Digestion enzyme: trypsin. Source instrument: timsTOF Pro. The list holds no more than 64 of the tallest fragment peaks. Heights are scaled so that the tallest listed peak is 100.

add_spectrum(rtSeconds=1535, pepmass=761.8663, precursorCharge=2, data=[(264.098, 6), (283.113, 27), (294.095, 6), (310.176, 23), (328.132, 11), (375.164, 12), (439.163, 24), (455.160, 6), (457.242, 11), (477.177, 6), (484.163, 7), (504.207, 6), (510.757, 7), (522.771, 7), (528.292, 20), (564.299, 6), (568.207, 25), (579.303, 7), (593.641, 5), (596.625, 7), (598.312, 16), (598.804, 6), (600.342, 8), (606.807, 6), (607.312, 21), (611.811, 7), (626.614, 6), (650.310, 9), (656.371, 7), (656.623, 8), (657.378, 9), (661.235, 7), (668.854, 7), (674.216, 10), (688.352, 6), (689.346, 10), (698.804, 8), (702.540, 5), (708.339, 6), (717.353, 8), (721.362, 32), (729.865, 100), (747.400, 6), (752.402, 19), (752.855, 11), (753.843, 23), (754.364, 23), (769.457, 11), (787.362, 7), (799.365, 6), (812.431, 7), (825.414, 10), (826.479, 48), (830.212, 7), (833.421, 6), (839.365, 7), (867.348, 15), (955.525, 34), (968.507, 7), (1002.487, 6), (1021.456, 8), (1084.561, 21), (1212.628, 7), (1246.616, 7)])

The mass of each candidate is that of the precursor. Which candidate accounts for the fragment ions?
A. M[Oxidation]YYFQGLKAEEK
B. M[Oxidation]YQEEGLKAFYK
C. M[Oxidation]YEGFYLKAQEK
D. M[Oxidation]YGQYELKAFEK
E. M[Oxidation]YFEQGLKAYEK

(B)
Per candidate, the matched b and y ions number 3 for A, 14 for B, 3 for C, 3 for D and 3 for E.

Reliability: firm
Fragment matches:
m/z 729.865: parent-CH4SO 2+
m/z 826.479: y7
m/z 955.525: y8
m/z 283.113: a2
m/z 568.207: b4
m/z 439.163: b3
m/z 310.176: y2
m/z 1084.561: y9
m/z 528.292: y4
m/z 598.312: y10-NH3 2+
m/z 867.348: b7
m/z 375.164: b3-CH4SO
m/z 457.242: y3
m/z 769.457: y6
m/z 752.855: parent-H2O 2+
m/z 656.371: y5
m/z 1212.628: y10
m/z 688.352: y11 2+
m/z 504.207: b4-CH4SO
m/z 1002.487: b9-CH4SO
m/z 606.807: y10 2+